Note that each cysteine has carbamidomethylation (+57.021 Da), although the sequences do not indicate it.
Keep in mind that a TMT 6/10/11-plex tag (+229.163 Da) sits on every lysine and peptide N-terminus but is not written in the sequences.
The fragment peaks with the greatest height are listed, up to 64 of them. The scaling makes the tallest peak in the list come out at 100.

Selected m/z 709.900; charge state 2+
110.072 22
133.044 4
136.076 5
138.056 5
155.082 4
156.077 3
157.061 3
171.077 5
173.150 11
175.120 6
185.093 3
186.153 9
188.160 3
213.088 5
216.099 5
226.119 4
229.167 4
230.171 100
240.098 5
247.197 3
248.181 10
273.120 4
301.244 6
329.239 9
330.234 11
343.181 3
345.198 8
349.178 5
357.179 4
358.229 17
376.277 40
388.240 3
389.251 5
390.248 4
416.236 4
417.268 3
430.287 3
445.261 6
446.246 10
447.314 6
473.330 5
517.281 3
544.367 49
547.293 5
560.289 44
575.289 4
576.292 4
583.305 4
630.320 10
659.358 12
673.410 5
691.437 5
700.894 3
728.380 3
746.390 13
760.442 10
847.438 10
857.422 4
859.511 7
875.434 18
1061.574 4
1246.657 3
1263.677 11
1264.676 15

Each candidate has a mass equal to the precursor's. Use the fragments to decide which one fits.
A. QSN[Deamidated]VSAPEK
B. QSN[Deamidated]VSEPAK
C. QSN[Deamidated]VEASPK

Answer: B

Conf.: firm
Labelled peaks: 230.171 = whole tag; 330.234 = a1; 358.229 = b1; 376.277 = y1; 417.268 = a2; 430.287 = y2-NH3; 445.261 = b2; 447.314 = y2; 544.367 = y3; 560.289 = b3; 659.358 = b4; 673.410 = y4; 700.894 = precursor-H2O^2; 728.380 = b5-H2O; 746.390 = b5; 760.442 = y5; 847.438 = a6; 857.422 = b6-H2O; 859.511 = y6; 875.434 = b6; 1061.574 = y8